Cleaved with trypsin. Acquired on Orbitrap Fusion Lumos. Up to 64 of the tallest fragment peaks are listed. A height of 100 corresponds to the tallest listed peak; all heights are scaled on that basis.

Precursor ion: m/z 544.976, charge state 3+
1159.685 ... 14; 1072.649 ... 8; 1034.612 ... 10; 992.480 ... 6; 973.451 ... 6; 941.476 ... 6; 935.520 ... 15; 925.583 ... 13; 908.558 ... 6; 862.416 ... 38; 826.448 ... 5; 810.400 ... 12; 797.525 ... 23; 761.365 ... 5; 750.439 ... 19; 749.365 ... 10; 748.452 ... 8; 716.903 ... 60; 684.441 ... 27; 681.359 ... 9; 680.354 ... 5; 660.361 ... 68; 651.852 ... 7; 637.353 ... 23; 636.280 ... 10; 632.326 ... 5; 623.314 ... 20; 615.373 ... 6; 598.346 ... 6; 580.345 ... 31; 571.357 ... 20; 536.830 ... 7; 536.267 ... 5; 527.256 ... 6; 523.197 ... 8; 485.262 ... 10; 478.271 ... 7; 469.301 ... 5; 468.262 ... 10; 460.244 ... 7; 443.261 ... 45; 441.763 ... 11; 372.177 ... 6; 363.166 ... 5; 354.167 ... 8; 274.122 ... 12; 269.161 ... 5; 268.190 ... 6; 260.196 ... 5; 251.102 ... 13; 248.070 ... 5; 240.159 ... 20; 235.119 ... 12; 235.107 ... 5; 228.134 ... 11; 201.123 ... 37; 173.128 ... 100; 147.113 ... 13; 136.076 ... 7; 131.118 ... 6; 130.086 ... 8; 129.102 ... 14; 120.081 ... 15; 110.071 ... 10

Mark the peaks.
{"y1": 147.113, "y4": 443.261, "y5": 571.357, "y6": 684.441, "y7": 797.525, "y8": 925.583, "y9": 1072.649, "y9^2": 536.830, "y10": 1159.685, "y10^2": 580.345, "y11^2": 660.361, "y12^2": 716.903, "y12^3": 478.271, "b2": 201.123, "y1-H2O": 129.102, "y1-NH3": 130.086, "y8-NH3": 908.558, "y11-NH3^2": 651.852, "a2": 173.128, "SF internal": 235.107, "C[Carbamidomethyl]S internal": 248.070, "LC[Carbamidomethyl] internal": 274.122, "SFQ internal": 363.166, "C[Carbamidomethyl]SFQ internal": 523.197, "immonium F": 120.081}

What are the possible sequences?
  SLLC[Carbamidomethyl]SFQILKPAQK (prob. 99%)